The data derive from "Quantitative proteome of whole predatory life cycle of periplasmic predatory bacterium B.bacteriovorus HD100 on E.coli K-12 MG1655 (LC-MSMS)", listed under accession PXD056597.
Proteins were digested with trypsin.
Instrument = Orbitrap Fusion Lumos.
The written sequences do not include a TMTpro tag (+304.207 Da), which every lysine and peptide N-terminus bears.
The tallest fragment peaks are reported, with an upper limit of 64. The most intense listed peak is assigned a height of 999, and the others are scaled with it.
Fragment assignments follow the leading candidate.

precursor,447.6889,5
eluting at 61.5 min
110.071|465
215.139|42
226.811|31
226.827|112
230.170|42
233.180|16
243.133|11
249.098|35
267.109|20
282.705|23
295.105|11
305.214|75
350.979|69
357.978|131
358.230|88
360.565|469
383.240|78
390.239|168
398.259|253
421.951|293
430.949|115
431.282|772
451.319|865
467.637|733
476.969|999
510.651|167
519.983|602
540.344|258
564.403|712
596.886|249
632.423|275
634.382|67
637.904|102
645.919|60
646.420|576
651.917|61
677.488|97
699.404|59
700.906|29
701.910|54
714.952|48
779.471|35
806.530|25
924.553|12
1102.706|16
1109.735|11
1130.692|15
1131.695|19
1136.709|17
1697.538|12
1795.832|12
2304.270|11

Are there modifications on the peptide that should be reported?
No, nothing to report.

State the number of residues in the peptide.
11 residues in total.

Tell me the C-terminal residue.
Lysine (K)

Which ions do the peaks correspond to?
imm(H) 110.071, internal EI-CO 215.139, internal EI 243.133, internal HE-H2O 249.098, internal HE 267.109, y2++ 282.705, cleaved tag 305.214, b4+++ 360.565, b5+++ 398.259, b6+++ 431.282, y1 451.319, b7+++ 476.969, b8+++ 519.983, b4++ 540.344, y2 564.403, b5++ 596.886, b6-NH3++ 637.904, b6++ 646.420, y3 677.488, b7++ 714.952, b8++ 779.471, y4 806.530

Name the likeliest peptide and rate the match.
KRADLVHEILK
ID confidence: almost certain